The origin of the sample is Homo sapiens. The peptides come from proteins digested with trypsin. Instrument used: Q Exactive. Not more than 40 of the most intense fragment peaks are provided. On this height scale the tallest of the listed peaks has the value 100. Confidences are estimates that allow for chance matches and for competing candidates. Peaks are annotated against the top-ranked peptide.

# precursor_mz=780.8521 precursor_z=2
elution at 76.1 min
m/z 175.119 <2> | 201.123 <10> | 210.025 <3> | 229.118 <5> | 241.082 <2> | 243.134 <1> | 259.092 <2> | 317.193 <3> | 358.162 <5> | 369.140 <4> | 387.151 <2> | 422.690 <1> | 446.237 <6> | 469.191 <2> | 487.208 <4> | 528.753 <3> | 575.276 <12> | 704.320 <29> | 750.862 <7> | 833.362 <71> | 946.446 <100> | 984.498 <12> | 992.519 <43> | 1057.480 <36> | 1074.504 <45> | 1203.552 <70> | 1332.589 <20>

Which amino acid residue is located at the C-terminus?
Arginine, written R.

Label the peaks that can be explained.
175.119 = y1, 201.123 = a2, 229.118 = b2, 241.082 = int(EE-H2O), 243.134 = int(LE), 259.092 = int(EE), 317.193 = y3, 358.162 = b3, 369.140 = int(EEQ-H2O), 387.151 = int(EEQ), 446.237 = y4, 469.191 = b4-H2O, 487.208 = b4, 528.753 = y9-H2O++, 575.276 = y5, 704.320 = y6, 833.362 = y7, 946.446 = y8, 1057.480 = y9-NH3, 1074.504 = y9, 1203.552 = y10, 1332.589 = y11

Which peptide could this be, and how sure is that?
- DLEEQLEEEEAAR - 0.99

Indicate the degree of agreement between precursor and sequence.
The error is -3.5 ppm, given a calculated m/z of 780.8548.

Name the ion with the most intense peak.
That peak, m/z 946.446, is y8: the last 8 residues (LEEEEAAR), charge 1+.

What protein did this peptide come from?
Myosin-11 (MYH11, P35749), residues 954 to 966.